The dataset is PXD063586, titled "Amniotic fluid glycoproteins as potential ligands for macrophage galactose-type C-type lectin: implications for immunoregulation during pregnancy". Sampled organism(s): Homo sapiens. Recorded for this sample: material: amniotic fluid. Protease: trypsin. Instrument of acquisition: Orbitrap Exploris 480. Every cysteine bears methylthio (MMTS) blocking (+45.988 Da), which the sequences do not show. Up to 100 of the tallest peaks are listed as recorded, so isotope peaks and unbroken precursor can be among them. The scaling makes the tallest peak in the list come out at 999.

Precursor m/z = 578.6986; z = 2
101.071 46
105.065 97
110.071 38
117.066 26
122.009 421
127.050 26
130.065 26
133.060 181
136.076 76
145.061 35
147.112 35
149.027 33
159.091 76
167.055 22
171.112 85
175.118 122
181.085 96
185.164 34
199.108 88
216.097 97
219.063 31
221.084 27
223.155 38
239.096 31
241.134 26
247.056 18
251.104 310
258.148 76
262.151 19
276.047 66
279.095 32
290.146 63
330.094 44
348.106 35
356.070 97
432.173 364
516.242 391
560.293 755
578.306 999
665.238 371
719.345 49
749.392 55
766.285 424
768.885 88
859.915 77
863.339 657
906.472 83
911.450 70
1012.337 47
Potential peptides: {"GSCPTCPEDR": "99%"}
Formula: C42H69N13O17S4
Share of listed intensity explained: 41%
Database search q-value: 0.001
From protein: IgGFc-binding protein (FCGBP, Q9Y6R7)
Species: Homo sapiens
What each peak is: [(175.12, "y1"), (290.15, "y2"), (516.24, "y4"), (665.24, "y5"), (766.29, "y6"), (863.34, "y7"), (432.17, "y7^2"), (1012.34, "y8"), (145.06, "b2"), (127.05, "b2-H2O"), (276.05, "b3-H2O"), (117.07, "a2"), (171.11, "internal-PT-CO"), (199.11, "internal-PT"), (219.06, "internal-CP-CO"), (247.06, "internal-CP"), (330.09, "internal-CPT-H2O"), (348.11, "internal-CPT")]